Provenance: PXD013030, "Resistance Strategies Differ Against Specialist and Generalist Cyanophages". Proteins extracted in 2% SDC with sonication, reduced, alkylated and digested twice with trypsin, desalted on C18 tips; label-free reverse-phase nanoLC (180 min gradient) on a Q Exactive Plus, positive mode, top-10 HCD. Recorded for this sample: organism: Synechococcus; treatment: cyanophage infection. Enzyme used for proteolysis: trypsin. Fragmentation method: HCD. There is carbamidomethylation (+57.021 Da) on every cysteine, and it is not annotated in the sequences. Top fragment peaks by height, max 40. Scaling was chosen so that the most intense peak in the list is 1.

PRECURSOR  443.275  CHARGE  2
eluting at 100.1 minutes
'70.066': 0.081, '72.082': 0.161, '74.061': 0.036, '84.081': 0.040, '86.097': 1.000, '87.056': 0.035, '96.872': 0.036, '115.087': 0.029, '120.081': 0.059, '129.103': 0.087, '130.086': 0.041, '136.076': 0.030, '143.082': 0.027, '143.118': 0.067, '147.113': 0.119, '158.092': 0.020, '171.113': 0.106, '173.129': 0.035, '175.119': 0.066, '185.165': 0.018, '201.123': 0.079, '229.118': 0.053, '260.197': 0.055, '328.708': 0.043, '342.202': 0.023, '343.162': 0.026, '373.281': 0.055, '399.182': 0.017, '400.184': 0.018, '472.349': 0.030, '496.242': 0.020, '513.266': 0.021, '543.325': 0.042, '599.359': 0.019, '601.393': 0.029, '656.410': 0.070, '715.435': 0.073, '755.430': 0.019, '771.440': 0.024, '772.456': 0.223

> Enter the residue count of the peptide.
Peptide length = 8 residues.

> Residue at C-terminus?
K (lysine).

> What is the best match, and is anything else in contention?
LGNEVLLK (confidence 0.99)

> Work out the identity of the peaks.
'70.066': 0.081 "none", '72.082': 0.161 "imm V", '74.061': 0.036 "none", '84.081': 0.040 "imm K-NH3", '86.097': 1.000 "imm L/I", '87.056': 0.035 "imm N", '96.872': 0.036 "none", '115.087': 0.029 "none", '120.081': 0.059 "none", '129.103': 0.087 "y1-H2O+", '130.086': 0.041 "y1-NH3+", '136.076': 0.030 "none", '143.082': 0.027 "none", '143.118': 0.067 "a2+", '147.113': 0.119 "y1+", '158.092': 0.020 "none", '171.113': 0.106 "b2+", '173.129': 0.035 "none", '175.119': 0.066 "none", '185.165': 0.018 "none", '201.123': 0.079 "int. EV-CO", '229.118': 0.053 "int. EV", '260.197': 0.055 "y2+", '328.708': 0.043 "none", '342.202': 0.023 "int. EVL", '343.162': 0.026 "int. NEV", '373.281': 0.055 "y3+", '399.182': 0.017 "none", '400.184': 0.018 "int. GNEV", '472.349': 0.030 "y4+", '496.242': 0.020 "b5-NH3+", '513.266': 0.021 "b5+", '543.325': 0.042 "none", '599.359': 0.019 "none", '601.393': 0.029 "y5+", '656.410': 0.070 "none", '715.435': 0.073 "y6+", '755.430': 0.019 "y7-NH3+", '771.440': 0.024 "none", '772.456': 0.223 "y7+"

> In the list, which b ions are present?
b2 and b5.

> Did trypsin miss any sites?
No site was missed.